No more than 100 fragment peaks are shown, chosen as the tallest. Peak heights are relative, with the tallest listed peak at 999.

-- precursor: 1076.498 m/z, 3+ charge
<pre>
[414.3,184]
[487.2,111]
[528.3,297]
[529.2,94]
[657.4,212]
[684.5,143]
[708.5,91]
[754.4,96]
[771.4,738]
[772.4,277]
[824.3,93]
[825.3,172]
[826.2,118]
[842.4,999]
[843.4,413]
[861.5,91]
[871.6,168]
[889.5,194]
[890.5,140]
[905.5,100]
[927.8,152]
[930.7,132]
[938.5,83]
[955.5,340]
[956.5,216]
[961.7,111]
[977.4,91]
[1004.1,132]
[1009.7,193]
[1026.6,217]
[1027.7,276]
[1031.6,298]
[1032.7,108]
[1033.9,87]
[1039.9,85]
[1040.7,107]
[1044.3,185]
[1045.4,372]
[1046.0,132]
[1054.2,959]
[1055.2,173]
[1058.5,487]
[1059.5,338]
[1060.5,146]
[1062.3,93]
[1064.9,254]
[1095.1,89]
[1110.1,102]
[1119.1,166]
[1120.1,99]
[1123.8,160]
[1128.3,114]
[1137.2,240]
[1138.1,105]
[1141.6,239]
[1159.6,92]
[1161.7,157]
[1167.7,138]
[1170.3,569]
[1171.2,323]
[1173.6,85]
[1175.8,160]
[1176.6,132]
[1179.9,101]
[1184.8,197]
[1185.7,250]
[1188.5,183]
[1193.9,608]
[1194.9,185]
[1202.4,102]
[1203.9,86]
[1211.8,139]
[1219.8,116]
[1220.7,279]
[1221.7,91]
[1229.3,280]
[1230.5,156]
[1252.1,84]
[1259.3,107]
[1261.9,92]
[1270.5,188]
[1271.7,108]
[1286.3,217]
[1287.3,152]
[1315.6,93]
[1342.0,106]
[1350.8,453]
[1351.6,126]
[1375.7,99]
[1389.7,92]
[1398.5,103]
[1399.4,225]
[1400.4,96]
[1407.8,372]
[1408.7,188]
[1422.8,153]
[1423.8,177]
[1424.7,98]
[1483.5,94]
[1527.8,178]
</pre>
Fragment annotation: 414.3 -> y4, 528.3 -> y5, 657.4 -> y6, 771.4 -> y7, 842.4 -> y8, 955.5 -> y9, 1026.6 -> y10, 1141.6 -> y11, 1270.5 -> y12, 1170.3 -> y22 2+, 889.5 -> b8, 1137.2 -> b21 2+, 1193.9 -> b22 2+, 1229.3 -> b23 2+, 1350.8 -> b25 2+, 1407.8 -> b26 2+, 754.4 -> y7-NH3, 938.5 -> y9-NH3, 861.5 -> a8, 1286.3 -> b24 2+ or y24-H2O 2+, 529.2 -> y5 M+1, 772.4 -> y7 M+1, 843.4 -> y8 M+1, 890.5 -> b8 M+1, 956.5 -> y9 M+1
Putative peptide: LSHLTSSYPNC[Carbamidomethyl]DPVSDAIEDALANENPAAR
How sure: 0.90
PTMs: carbamidomethylation on C11 | Formula: C135H211N39O51S | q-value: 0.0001 | Neutral mass: 3226.472 Da | Residues the ladder does not order: L1-Y8, P9-I18, P27-R30

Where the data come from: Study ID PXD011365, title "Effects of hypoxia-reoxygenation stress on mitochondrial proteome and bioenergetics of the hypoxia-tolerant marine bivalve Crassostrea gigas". Sample organism: Magallana gigas. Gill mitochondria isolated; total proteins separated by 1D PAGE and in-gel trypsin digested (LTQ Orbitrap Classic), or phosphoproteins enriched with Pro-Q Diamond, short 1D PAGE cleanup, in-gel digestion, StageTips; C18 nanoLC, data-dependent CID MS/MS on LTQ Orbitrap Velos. Sample details: material: gill mitochondria; extract: phosphoprotein-enriched mitochondrial proteins. Protein digestion was performed with trypsin. Fragments were measured at unit resolution, so match them within 0.5 m/z.